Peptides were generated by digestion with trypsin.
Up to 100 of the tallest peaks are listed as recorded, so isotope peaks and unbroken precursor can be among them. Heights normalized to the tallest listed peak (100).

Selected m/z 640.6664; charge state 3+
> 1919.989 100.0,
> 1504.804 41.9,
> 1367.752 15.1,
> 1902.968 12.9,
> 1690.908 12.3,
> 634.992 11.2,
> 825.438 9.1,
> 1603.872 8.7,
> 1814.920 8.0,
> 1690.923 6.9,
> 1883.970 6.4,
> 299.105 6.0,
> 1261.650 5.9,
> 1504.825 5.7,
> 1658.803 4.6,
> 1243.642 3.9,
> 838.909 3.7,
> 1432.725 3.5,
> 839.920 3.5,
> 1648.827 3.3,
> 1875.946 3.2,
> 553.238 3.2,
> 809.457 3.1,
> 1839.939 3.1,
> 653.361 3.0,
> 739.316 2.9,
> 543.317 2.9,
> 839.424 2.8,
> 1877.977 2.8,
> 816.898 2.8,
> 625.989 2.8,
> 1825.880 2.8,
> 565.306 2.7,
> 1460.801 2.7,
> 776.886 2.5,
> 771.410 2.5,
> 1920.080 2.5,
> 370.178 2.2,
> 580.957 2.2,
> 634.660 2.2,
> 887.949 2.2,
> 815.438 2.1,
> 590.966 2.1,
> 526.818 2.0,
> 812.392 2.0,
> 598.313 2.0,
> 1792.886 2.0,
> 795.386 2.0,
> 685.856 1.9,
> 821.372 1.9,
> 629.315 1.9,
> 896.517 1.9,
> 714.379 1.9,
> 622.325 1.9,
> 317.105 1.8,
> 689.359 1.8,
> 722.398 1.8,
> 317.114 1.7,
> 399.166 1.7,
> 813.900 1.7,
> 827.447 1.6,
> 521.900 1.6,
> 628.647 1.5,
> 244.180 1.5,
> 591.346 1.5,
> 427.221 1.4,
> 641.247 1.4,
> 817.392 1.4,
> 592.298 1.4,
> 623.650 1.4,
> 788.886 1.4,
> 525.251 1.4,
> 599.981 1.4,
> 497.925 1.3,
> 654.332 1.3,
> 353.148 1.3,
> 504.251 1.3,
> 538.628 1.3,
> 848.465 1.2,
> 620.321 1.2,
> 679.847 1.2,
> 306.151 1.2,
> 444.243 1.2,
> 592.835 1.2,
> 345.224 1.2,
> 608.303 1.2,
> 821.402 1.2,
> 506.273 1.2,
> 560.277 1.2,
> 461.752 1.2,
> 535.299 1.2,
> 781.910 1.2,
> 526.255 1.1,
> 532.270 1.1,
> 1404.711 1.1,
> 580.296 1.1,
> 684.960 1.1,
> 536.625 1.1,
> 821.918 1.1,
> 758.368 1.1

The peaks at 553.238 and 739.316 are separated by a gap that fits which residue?
A residue mass of 186.079, that of tryptophan (W), matches the observed gap of 186.078.

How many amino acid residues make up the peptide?
16 residues long.

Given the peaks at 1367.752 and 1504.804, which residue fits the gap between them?
The gap comes to 137.052. The residue that fits is histidine (H), residue mass 137.059.

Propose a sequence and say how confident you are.
DNSVHWERPQKPTTPK, 0.99

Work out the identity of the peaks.
y5 at 543.317; y8 at 896.517; y9^2 at 526.818; y10^2 at 591.346; y11 at 1367.752; y12 at 1504.804; y13 at 1603.872; y13^3 at 535.299; y14 at 1690.908; b3 at 317.105; b5 at 553.238; b6 at 739.316; b14^2 at 838.909; b3-H2O at 299.105; b14-H2O at 1658.803; precursor-H2O^3 at 634.660; precursor-NH3^3 at 634.992; PQKPTT internal at 653.361